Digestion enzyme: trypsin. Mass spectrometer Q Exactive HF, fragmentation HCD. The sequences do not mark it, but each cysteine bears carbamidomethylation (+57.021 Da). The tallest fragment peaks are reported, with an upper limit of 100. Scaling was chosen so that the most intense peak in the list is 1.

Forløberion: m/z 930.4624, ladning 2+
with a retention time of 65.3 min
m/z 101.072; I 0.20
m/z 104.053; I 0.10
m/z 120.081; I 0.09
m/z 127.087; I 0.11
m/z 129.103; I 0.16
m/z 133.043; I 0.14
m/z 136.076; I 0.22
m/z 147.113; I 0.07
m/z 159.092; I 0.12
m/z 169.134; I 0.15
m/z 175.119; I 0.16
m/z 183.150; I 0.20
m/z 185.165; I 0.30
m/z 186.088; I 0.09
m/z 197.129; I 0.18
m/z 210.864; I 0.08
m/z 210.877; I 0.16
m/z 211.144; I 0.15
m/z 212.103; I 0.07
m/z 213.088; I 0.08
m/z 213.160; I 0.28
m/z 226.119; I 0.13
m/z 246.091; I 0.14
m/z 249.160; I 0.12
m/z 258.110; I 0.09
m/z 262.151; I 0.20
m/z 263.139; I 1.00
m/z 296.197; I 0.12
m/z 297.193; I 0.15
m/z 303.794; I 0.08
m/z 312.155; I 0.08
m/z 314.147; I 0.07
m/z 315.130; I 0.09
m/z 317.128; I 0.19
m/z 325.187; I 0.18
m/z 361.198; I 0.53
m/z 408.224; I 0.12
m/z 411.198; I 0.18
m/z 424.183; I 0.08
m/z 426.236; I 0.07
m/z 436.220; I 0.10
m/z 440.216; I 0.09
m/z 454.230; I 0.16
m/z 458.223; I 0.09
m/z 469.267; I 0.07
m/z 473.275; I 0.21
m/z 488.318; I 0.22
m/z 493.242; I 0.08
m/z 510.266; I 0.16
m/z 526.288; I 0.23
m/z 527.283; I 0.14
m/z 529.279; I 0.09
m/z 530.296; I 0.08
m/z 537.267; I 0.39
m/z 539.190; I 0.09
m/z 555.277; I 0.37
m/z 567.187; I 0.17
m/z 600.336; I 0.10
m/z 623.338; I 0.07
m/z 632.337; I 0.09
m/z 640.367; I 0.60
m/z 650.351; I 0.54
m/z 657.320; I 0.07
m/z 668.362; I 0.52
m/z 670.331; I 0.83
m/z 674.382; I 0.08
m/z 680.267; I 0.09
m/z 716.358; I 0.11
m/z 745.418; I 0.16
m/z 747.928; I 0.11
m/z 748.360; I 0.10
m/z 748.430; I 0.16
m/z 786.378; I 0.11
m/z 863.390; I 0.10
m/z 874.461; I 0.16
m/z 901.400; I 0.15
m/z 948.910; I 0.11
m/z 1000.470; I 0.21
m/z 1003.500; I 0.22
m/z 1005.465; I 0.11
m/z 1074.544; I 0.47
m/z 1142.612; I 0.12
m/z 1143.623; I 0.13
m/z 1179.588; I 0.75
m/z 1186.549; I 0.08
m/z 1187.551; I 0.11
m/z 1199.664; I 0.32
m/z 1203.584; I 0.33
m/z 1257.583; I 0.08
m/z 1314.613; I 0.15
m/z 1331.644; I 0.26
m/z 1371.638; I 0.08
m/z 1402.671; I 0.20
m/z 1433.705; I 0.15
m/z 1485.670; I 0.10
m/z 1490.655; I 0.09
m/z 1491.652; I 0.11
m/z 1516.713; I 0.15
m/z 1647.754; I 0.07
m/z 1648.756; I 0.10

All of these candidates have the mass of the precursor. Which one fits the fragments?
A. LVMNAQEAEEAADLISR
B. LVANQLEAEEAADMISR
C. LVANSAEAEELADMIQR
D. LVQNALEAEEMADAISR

Selected: A, LVMNAQEAEEAADLISR. How many b and y ions does each candidate match? 19 for A, 6 for B, 3 for C and 7 for D.

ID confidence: 99%
Peak labels: 175.119 [y1+]; 262.151 [y2+]; 488.318 [y4+]; 674.382 [y6+]; 745.418 [y7+]; 874.461 [y8+]; 1003.500 [y9+]; 1074.544 [y10+]; 1203.584 [y11+]; 1331.644 [y12+]; 1402.671 [y13+]; 1516.713 [y14+]; 1647.754 [y15+]; 213.160 [b2+]; 529.279 [b5+]; 786.378 [b7+]; 1186.549 [b11+]; 1257.583 [b12+]; 1485.670 [b14+]; 493.242 [y9-H2O++]; 1314.613 [y12-NH3+]; 657.320 [y12-H2O++]; 185.165 [a2+]; 258.110 [internal-AAD]; 314.147 [internal-NAQ]; 317.128 [internal-MNA]; 101.072 [Q immonium]; 104.053 [M immonium]; 1187.551 [b11+ 13C]; 1648.756 [y15+ 13C]